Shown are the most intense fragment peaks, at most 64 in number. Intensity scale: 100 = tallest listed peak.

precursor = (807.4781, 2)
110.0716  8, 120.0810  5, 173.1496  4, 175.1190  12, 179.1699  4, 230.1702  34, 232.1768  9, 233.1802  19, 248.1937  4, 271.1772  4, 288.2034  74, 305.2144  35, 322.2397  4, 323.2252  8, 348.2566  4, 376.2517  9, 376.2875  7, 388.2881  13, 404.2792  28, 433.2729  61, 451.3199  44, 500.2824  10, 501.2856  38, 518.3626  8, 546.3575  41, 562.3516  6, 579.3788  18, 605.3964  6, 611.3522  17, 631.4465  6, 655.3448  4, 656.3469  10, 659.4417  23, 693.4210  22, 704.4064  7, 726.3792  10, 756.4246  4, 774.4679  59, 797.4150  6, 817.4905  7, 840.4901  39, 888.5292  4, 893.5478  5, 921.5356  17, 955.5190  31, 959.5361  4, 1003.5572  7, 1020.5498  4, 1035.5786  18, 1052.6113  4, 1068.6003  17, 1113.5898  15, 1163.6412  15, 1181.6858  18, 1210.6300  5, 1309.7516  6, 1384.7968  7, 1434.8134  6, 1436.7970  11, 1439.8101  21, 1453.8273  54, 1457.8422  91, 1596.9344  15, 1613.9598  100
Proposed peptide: [TMTpro]-QLLDFNQK[TMTpro] (0.99)
Modified residues: a TMTpro tag on the N-terminus and a TMTpro tag on K8; Formula: C61[13C]14H122N14[15N]4O20; Calculated monoisotopic mass: 1612.9434 Da; Error: -1.1 ppm; Share of listed intensity explained: 49%; Bonds covered: 7 of 7; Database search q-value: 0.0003; Source protein: Exportin-1 (XPO1, A0A9F2KW87); Location: 15-22; Observed mass: 1612.942 Da
Ion assignments:
110.0716  8 (unknown), 120.0810  5 (imm(F)), 173.1496  4 (unknown), 175.1190  12 (unknown), 179.1699  4 (unknown), 230.1702  34 (unknown), 232.1768  9 (unknown), 233.1802  19 (unknown), 248.1937  4 (unknown), 271.1772  4 (unknown), 288.2034  74 (unknown), 305.2144  35 (cleaved tag), 322.2397  4 (unknown), 323.2252  8 (unknown), 348.2566  4 (unknown), 376.2517  9 (unknown), 376.2875  7 (unknown), 388.2881  13 (unknown), 404.2792  28 (unknown), 433.2729  61 (b1+), 451.3199  44 (y1+), 500.2824  10 (unknown), 501.2856  38 (unknown), 518.3626  8 (a2+), 546.3575  41 (b2+), 562.3516  6 (y2-NH3+), 579.3788  18 (y2+), 605.3964  6 (unknown), 611.3522  17 (unknown), 631.4465  6 (a3+), 655.3448  4 (unknown), 656.3469  10 (unknown), 659.4417  23 (b3+), 693.4210  22 (y3+), 704.4064  7 (unknown), 726.3792  10 (unknown), 756.4246  4 (unknown), 774.4679  59 (b4+), 797.4150  6 (unknown), 817.4905  7 (unknown), 840.4901  39 (y4+), 888.5292  4 (unknown), 893.5478  5 (a5+), 921.5356  17 (b5+), 955.5190  31 (y5+), 959.5361  4 (unknown), 1003.5572  7 (unknown), 1020.5498  4 (unknown), 1035.5786  18 (b6+), 1052.6113  4 (unknown), 1068.6003  17 (y6+), 1113.5898  15 (unknown), 1163.6412  15 (b7+), 1181.6858  18 (y7+), 1210.6300  5 (unknown), 1309.7516  6 (unknown), 1384.7968  7 (unknown), 1434.8134  6 (unknown), 1436.7970  11 (unknown), 1439.8101  21 (unknown), 1453.8273  54 (unknown), 1457.8422  91 (unknown), 1596.9344  15 (unknown), 1613.9598  100 (precursor+)

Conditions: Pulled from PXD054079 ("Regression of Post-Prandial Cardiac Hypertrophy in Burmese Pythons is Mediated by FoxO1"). The material is from Python bivittatus. Sample details: material: heart ventricle tissue; mixed: pooled feeding timepoints (TMT multiplex). The proteins underwent trypsin digestion. These spectra were measured on Q Exactive HF-X. Peaks come from MaxQuant's processed lists, in which most multiply charged fragments are given as 1+.